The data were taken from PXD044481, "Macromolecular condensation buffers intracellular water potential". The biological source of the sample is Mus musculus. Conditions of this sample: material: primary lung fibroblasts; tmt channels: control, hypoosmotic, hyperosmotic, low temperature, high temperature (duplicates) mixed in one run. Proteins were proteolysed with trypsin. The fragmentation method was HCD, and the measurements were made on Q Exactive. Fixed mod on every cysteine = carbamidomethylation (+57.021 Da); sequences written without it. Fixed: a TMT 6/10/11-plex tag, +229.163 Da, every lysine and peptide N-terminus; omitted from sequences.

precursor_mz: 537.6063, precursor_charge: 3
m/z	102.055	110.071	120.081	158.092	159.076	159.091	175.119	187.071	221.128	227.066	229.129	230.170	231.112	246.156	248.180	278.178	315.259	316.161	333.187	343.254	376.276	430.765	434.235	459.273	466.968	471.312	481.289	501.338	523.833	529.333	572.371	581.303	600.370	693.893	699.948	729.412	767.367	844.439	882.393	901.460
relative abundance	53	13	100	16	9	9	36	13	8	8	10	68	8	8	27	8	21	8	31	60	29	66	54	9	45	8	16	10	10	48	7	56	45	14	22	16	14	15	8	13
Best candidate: LWAEDGEFTSAR, probability 99%
Mods: only the fixed ones
Molecular formula: C69[13C]4H108N17[15N]O23
Theoretical neutral mass: 1609.7939 Da
Explained intensity: 71%
Bond coverage: 11 of 11
Protein: PALM2-AKAP2 fusion protein (Pakap, O54931)
Location: 647-658
Organism: Mus musculus
Order not fixed by the main ion series: none
Matched peaks: 175.119: y1+; 246.156: y2+; 333.187: y3+; 434.235: y4+; 581.303: y5+; 767.367: y7+; 882.393: y8+; 343.254: b1+; 529.333: b2+; 600.370: b3+; 729.412: b4+; 844.439: b5+; 901.460: b6+; 158.092: y1-NH3+; 229.129: y2-NH3+; 316.161: y3-NH3+; 315.259: a1+; 501.338: a2+; 572.371: a3+; 159.076: int SA; 187.071: int GE; 102.055: immonium E; 120.081: immonium F; 159.091: immonium W; 230.170: whole tag